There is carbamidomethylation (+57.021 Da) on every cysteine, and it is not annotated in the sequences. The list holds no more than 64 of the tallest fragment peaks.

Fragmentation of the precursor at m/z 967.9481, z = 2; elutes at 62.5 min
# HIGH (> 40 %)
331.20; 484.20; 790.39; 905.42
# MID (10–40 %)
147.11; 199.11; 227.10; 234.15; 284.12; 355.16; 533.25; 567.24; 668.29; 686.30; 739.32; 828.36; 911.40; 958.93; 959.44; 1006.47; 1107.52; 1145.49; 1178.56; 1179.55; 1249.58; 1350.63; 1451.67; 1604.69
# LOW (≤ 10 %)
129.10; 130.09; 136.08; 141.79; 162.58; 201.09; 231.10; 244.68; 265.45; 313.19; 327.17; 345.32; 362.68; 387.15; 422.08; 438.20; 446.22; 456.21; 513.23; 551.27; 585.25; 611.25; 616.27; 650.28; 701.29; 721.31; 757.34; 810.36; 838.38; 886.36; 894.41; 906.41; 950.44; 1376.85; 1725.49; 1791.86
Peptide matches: {"PEGAETTAATTN(+0.98)GSLSDPSK": "99%"}
PTMs: deamidation on N12
Chemical formula: C78H127N21O36
Explained intensity: 85%
Cleavages seen: 16 of 19
From protein: LIM and cysteine-rich domains protein 1 (LMCD1, Q9NZU5)
Protein positions: 218-237
Order not shown by the fragments: P1-E2, G13-L15
Labelled peaks:
- 129.10: y1-H2O+
- 130.09: y1-NH3+
- 147.11: y1+
- 199.11: a2+
- 201.09: internal AE
- 227.10: b2+
- 231.10: internal ET
- 234.15: y2+
- 284.12: b3+
- 313.19: y3-H2O+
- 327.17: a4+
- 331.20: y3+
- 355.16: b4+
- 446.22: y4+
- 456.21: a5+
- 484.20: b5+
- 533.25: y5+
- 567.24: b6-H2O+
- 585.25: b6+
- 668.29: b7-H2O+
- 686.30: b7+
- 739.32: b8-H2O+
- 757.34: b8+
- 790.39: y8+
- 810.36: b9-H2O+
- 905.42: y9+
- 911.40: b10-H2O+
- 958.93: p-H2O++
- 959.44: p-NH3++
- 1006.47: y10+
- 1107.52: y11+
- 1145.49: b12+
- 1178.56: y12+
- 1249.58: y13+
- 1350.63: y14+
- 1451.67: y15+
- 1604.69: b17+

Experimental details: Material from Homo sapiens was analysed. Experimental condition: material: colorectal tissue, microdissected cells (FFPE); clinical group: cancer. The proteins were cleaved with trypsin. Fragmented using HCD.